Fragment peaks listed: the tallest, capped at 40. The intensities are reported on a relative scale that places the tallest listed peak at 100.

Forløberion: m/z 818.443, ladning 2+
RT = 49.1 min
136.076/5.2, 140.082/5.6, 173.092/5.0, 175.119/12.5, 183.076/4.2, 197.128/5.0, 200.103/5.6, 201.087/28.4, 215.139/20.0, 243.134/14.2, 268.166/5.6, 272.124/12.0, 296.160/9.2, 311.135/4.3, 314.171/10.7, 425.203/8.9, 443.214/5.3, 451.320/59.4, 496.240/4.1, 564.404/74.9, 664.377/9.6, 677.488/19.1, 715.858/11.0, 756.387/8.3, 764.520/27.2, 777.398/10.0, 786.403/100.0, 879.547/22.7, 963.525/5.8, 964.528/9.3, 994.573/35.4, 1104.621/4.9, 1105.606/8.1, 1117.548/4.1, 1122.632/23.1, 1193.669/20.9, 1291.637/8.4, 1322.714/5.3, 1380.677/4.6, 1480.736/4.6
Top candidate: ELAEAQDDSILK[TMTpro]
Reliability: high
PTMs: a TMTpro tag on K12; Molecular formula: C64[13C]7H119N15[15N]2O26; Monoisotopic mass: 1634.8688 Da; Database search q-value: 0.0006; From protein: ATP synthase F(0) complex subunit e, mitochondrial (Atp5me, Q06185); Order taken from the database: E1-L2
Peak assignments: 173.09: AE-CO internal; 183.08: AE-H2O internal; 200.10: AQ internal; 201.09: AE internal; 215.14: a(2); 243.13: b(2); 272.12: AEA internal; 296.16: b(3)-H2O; 314.17: b(3); 425.20: b(4)-H2O; 443.21: b(4); 451.32: y(1); 496.24: b(5)-H2O; 564.40: y(2); 677.49: y(3); 764.52: y(4); 879.55: y(5); 994.57: y(6); 1104.62: y(7)-H2O; 1105.61: y(7)-NH3; 1122.63: y(7); 1193.67: y(8); 1322.71: y(9)

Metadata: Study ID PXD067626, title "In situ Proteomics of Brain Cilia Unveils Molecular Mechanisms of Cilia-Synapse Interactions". Source organism: Mus musculus. Recorded for this sample: extract: streptavidin-enriched biotinylated proteins; fraction: fraction 2. Enzymatic digestion was performed using trypsin. The technique used to fragment the peptides was HCD.